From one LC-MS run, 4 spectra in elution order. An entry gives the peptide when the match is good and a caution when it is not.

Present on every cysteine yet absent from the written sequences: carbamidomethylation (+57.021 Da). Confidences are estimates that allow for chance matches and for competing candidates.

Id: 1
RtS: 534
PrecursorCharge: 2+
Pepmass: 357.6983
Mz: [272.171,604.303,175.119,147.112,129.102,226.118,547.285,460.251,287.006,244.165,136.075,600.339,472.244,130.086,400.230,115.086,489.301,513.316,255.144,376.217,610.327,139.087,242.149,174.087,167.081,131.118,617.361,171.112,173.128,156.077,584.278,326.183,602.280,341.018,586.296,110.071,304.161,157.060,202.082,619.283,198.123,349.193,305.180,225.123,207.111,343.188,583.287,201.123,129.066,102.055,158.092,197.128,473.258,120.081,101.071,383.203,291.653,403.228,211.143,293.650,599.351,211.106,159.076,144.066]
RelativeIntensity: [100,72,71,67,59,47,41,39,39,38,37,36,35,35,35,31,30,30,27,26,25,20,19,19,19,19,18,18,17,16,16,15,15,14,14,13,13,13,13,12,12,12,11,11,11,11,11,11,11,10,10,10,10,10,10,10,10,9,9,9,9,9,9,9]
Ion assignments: y1-NH3 at 158.092, a2 at 174.087, y1 at 175.119, b2 at 202.082, internal-ALG at 242.149, y2-NH3 at 255.144, y2 at 272.171, y5 at 513.316, y6 at 600.339
Assignment: NSALGPR
Confidence in the match: 25%

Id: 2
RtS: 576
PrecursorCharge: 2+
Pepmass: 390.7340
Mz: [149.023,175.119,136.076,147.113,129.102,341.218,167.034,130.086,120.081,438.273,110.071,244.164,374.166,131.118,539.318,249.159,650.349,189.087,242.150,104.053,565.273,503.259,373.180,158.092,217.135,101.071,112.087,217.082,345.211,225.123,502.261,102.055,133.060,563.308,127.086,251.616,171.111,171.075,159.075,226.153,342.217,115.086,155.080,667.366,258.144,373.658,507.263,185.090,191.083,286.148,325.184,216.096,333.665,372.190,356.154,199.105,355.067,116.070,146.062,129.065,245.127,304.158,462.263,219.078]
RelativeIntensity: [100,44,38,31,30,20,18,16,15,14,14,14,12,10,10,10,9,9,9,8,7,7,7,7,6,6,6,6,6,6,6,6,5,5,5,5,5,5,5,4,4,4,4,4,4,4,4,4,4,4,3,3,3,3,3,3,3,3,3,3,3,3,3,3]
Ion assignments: imm Q at 101.071, y1-H2O at 129.102, y1-NH3 at 130.086, y1 at 147.113, b2-NH3 at 225.123, y2-H2O at 226.153, b2 at 242.150, y2 at 244.164, b3-H2O at 325.184, y3 at 341.218, y4 at 438.273, y5 at 539.318, y6-NH3 at 650.349
Assignment: IQTPPPK
Confidence in the match: 99%
Mods: none | Mass error: -0.9 ppm | Cleavages seen: 5 of 6 | Protein's organism: Homo sapiens

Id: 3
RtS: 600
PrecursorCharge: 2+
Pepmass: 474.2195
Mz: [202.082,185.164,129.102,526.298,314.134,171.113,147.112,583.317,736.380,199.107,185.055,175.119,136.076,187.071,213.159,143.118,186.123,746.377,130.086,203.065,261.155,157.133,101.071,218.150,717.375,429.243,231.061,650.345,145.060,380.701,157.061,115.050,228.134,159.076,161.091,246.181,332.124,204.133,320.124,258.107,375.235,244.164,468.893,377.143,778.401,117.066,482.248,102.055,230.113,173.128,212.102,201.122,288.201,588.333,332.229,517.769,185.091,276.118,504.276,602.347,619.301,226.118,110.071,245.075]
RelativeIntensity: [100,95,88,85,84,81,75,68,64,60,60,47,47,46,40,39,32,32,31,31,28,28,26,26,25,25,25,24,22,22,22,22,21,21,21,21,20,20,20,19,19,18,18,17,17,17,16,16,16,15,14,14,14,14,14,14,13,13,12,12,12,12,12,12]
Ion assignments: imm Q at 101.071, imm E at 102.055, y1-H2O at 129.102, y1-NH3 at 130.086, y1 at 147.112, y2-NH3 at 201.122, a2 at 203.065, y2 at 218.150, b2 at 231.061, y5 at 588.333, y6 at 717.375
Assignment: DDEEQIAK
Confidence in the match: 90%
Mods: none | Mass error: +0.1 ppm | Cleavages seen: 4 of 7 | Protein's organism: Homo sapiens

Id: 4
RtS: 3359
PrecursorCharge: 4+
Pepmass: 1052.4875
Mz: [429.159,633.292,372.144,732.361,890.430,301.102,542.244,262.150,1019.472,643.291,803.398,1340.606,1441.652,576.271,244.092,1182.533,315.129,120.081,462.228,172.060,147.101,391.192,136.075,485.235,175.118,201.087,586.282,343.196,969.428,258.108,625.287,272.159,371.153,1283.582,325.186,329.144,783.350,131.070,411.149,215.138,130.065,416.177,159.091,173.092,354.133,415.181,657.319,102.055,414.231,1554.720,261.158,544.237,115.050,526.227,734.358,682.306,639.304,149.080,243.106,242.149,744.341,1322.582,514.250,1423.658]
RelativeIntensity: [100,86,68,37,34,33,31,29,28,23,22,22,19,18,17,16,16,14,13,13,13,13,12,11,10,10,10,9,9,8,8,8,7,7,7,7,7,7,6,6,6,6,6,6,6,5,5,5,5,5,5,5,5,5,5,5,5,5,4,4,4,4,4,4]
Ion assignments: no assignments
Assignment: not identified

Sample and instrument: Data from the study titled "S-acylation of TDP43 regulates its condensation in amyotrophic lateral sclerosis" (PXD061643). The sample analysed here came from Homo sapiens. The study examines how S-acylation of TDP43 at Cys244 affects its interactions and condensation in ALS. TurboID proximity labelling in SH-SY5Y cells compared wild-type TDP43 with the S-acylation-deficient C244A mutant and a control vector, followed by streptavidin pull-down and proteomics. Sample details: strain: SH-SY5Y; material: cells; genotype: TurboID-TDP43 wild type; extract: streptavidin pull-down. Enzyme used for proteolysis: trypsin. Fragment spectra were generated by HCD and measured on Q Exactive.